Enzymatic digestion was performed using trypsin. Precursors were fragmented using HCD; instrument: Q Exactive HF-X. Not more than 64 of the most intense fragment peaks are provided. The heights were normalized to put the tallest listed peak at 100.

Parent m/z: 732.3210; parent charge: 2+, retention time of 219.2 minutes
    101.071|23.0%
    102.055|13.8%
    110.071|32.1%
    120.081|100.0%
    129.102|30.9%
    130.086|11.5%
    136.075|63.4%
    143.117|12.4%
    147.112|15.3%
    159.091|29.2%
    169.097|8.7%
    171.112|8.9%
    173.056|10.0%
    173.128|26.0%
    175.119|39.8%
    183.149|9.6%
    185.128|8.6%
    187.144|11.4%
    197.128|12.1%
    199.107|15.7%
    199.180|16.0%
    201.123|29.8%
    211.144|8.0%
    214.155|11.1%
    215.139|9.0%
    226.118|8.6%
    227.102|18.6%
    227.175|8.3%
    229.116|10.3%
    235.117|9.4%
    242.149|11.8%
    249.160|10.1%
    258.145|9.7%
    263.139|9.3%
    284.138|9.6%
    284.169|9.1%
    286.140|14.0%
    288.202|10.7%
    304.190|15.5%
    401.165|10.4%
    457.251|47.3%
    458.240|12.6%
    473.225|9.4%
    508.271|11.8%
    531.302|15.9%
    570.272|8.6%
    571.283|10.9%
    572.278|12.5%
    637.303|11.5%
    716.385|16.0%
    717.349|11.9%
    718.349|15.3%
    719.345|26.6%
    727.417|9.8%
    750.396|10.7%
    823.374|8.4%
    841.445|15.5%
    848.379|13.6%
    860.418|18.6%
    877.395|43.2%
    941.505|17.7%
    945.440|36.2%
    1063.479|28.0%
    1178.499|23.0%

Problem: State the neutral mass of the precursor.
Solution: Neutral mass = 2 × (m/z − 1.00728) = 1462.627 Da.

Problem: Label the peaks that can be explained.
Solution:
y1: 175.119
y2: 288.202
y4: 531.302
y6: 716.385
y7: 877.395
y8: 1063.479
y9: 1178.499
b2: 173.056
b3: 286.140
b4: 401.165
y3-NH3: 457.251
a3: 258.145
imm(W): 159.091

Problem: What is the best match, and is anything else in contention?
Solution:
#1 DGLDWC(cm)NAGWLR | 99%

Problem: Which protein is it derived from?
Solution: Hyaluronan and proteoglycan link protein 4 (Hapln4, Q80WM4, Mus musculus), residues 205 to 216; it is shared, with other genes numbering 1.

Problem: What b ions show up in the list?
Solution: b2, b3 and b4.